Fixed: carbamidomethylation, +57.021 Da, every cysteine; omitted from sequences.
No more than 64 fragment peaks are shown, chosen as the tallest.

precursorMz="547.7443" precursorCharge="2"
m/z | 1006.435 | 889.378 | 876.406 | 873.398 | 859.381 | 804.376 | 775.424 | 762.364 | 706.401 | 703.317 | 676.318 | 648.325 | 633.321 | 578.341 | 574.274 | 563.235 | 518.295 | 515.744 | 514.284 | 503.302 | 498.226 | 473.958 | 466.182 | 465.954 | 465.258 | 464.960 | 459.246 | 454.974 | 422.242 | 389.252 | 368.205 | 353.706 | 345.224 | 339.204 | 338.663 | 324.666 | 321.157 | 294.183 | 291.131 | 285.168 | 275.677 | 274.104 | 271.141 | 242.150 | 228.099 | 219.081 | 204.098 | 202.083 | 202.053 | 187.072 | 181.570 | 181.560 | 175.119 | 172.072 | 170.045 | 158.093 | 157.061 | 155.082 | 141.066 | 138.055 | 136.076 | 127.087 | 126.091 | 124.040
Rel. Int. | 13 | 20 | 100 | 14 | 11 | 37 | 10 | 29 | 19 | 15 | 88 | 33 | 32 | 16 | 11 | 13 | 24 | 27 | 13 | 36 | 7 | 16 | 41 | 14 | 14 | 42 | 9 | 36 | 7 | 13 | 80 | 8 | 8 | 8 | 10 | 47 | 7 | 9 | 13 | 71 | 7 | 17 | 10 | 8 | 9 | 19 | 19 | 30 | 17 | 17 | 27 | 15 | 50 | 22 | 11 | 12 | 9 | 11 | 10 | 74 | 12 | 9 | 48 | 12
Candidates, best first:
1. AM(ox)NEDETLR - 99%
PTMs: oxidation on M2; Chemical formula: C42H71N13O19S; Error: +2.8 ppm; Protein's organism: Saccharomyces cerevisiae; Precursor neutral mass: 1093.474 Da; Residues whose order the peaks leave open: A1-M2, T7-L8
Annotation: 155.082 is b2-CH4SO, 158.093 is y1-NH3, 175.119 is y1, 219.081 is b2, 389.252 is y3, 515.744 is precursor-CH4SO++, 518.295 is y4, 633.321 is y5, 762.364 is y6, 859.381 is y7-NH3, 876.406 is y7

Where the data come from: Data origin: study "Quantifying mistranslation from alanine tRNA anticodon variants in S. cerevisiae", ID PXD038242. The biological source of the sample is Saccharomyces cerevisiae. Conditions of this sample: material: cells; medium: medium lacking leucine and uracil. Peptides were produced with trypsin as the protease. Run on Orbitrap Eclipse, fragmented with HCD.